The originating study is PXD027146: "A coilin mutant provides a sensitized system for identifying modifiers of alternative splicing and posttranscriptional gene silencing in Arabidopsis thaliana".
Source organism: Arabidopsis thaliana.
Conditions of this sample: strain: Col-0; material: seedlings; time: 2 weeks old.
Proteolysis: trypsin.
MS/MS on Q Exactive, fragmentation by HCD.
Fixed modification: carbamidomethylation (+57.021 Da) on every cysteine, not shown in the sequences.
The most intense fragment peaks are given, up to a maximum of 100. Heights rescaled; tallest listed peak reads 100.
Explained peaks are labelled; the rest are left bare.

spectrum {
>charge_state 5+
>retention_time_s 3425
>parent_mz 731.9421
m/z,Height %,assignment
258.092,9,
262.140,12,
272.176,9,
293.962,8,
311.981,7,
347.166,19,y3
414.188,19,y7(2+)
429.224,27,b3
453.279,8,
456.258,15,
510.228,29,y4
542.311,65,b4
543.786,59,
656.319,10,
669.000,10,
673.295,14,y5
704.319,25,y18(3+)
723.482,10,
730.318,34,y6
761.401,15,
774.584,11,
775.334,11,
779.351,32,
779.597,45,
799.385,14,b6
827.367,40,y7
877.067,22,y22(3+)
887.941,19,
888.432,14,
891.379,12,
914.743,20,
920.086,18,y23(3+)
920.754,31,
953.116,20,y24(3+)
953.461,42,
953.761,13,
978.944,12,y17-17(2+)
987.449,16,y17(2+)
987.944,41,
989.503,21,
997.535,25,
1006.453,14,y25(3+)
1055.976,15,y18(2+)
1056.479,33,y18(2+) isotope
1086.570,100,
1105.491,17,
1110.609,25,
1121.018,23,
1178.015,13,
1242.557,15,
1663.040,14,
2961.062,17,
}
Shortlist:
* NKWIPCVEFELEHGFVYREHGNSPGYYDGR: 0.90
Mods: only the fixed ones
Formula: C166H231N45O48S
Precursor mass error: +0.1 ppm
Backbone bonds with an ion: 13 of 29
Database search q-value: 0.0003
Taxon: Arabidopsis thaliana